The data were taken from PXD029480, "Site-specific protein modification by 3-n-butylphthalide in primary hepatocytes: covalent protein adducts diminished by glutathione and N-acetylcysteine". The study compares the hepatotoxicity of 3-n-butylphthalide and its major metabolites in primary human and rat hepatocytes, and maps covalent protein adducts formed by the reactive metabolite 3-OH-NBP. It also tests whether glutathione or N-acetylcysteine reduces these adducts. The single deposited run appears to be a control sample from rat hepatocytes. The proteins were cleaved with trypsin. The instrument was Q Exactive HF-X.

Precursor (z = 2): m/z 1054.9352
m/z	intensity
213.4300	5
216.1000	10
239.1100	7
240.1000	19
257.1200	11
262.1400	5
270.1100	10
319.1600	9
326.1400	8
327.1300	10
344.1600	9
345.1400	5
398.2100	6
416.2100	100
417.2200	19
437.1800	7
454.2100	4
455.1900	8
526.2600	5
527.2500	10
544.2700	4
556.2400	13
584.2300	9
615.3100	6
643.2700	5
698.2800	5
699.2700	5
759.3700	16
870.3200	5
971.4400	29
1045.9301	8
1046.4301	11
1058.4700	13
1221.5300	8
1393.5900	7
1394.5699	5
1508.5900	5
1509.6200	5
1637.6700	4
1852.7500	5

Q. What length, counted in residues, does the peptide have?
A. 20 residues long.

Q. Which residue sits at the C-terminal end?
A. The residue is lysine (K).

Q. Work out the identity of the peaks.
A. 239.1100 b(2)-18 | 240.1000 b(2)-17 | 257.1200 b(2) | 262.1400 y(2) | 270.1100 int. PN[Deamidated]G | 319.1600 y(3) | 326.1400 b(3)-18 | 327.1300 b(3)-17 | 344.1600 b(3) | 345.1400 int. SQE | 398.2100 y(4)-18 | 416.2100 y(4) | 454.2100 b(4)-18 | 455.1900 b(4)-17 | 526.2600 y(5)-18 | 527.2500 y(5)-17 | 544.2700 y(5) | 584.2300 b(5)-17 | 615.3100 y(6) | 698.2800 b(6)-18 | 699.2700 b(6)-17 | 759.3700 y(8) | 870.3200 b(8)-18 | 971.4400 y(10) | 1045.9301 precursor-18^2 | 1046.4301 precursor-17^2 | 1058.4700 y(11) | 1221.5300 y(12) | 1393.5900 y(14) | 1508.5900 y(15) | 1637.6700 y(16) | 1852.7500 y(18)

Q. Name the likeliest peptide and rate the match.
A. QQSQEDGDYSPN[Deamidated]GSAQPGDK (confidence 0.98)

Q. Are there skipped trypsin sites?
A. None.